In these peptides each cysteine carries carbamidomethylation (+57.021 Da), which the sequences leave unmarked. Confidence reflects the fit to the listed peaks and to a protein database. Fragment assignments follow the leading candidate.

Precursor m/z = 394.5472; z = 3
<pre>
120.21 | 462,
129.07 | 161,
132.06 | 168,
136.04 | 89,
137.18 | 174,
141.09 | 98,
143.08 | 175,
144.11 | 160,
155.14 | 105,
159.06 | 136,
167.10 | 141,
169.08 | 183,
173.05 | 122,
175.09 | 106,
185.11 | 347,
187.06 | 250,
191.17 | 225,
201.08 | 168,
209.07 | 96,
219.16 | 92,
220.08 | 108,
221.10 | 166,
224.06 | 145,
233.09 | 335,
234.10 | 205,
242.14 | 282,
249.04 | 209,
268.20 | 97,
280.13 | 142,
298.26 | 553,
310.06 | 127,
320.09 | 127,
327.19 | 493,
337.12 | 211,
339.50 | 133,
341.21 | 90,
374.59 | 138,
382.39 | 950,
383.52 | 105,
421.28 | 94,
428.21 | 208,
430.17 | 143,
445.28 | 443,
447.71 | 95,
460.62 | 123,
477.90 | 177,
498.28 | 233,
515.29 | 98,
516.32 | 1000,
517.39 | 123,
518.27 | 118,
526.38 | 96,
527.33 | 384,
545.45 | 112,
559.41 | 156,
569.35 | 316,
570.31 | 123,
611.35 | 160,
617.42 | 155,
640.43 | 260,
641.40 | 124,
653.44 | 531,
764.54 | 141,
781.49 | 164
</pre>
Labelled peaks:
516.32	y4
298.26	y2
653.44	y5
327.19	y5^2
120.21	immonium F
445.28	y3
185.11	y1
187.06	b2
498.28	y8^2 or y4-18
428.21	y3-17
169.08	b2-18
781.49	y6
167.10	y1-18
159.06	a2
517.39	y4 M+1
447.71	y7^2
Candidate: EGTLQHAFLR[Label:13C(6)15N(4)], firm, 99%
Modifications: a heavy SILAC label on R10
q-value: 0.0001
From protein: BOS complex subunit NCLN (NCLN, Q969V3)
Location: 330-339
Organism: Homo sapiens
Measured neutral mass: 1180.620 Da

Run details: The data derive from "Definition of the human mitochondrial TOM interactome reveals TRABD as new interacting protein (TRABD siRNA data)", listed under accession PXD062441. Taxonomy: Homo sapiens. The sample: strain: HEK293 Flp-In T-REx; material: whole cell lysate; medium: SILAC DMEM high glucose with 10% dialyzed FBS; time: 72 h after siRNA transfection; silac mix: TRABD siRNA versus non-targeting siRNA. Protease for the digest: trypsin. MS2 spectra: HCD, acquired on Orbitrap Ascend. Low-resolution MS/MS; allow 0.5 m/z on fragment masses.